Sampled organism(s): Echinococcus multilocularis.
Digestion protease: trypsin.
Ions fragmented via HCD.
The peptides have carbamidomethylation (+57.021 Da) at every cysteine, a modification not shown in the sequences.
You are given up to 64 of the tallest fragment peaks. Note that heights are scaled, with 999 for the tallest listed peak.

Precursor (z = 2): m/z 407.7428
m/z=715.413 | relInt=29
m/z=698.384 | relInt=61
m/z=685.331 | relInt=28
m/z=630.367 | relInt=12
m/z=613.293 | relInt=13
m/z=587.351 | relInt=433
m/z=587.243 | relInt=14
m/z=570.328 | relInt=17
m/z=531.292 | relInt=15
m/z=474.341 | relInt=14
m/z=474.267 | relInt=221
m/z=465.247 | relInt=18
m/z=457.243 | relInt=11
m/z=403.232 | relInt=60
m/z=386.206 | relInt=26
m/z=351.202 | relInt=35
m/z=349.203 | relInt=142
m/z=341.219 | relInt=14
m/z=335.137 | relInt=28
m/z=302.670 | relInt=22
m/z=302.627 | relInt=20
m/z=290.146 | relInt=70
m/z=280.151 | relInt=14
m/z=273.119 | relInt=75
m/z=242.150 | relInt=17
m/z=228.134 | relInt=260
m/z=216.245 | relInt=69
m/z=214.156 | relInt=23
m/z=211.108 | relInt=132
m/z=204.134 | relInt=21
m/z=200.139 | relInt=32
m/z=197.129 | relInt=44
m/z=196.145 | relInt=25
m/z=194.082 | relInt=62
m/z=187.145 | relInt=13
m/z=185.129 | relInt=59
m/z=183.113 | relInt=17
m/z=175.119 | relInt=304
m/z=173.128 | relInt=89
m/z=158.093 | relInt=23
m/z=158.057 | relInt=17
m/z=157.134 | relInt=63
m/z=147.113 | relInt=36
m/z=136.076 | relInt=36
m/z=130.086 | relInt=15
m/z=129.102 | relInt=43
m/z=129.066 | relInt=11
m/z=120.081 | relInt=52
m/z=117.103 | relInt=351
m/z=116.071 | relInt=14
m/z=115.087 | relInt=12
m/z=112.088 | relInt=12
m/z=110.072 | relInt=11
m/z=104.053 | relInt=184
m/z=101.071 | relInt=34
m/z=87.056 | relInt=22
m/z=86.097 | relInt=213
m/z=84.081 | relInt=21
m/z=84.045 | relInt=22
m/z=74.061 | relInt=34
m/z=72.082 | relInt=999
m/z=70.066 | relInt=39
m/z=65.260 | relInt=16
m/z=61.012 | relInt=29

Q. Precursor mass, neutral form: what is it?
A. First m/z − 1.00728, then × 2: 813.471 Da.

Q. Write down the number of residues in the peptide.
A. Residue count: 7.

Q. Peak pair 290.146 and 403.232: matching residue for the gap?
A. With a residue mass of 113.084, leucine or isoleucine (L/I) matches the gap of 113.086.

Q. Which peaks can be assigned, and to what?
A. y1 +R (175.119) | y2 +D (290.146) | y3 +I (403.232) | y4 +A (474.267) | y5 +L (587.351) | y6 +Q (715.413) | b2 +VQ (228.134) | b3 +L (341.219) | y1-NH3 (158.093) | y2-NH3 (273.119) | y3-NH3 (386.206) | y4-NH3 (457.243) | y5-NH3 (570.328) | y6-NH3 (698.384) | y6-H2O++ (349.203) | b2-NH3 (211.108) | a2 (200.139) | LA-CO internal (157.134) | LA internal (185.129) | QL-CO internal (214.156) | QL internal (242.150) | Imm-V (72.082) | Imm-Q-NH3 (84.045) | Imm-L/I (86.097) | Imm-Q (101.071) | Imm-R-NH3 (112.088)

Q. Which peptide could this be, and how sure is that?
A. VQLAIDR
Match probability: 99%

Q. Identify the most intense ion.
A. For m/z 72.082, the assignment is Imm-V: the immonium ion of valine.

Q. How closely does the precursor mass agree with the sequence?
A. The error is +0.2 ppm relative to the theoretical m/z of 407.7427.

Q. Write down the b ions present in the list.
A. b2 and b3.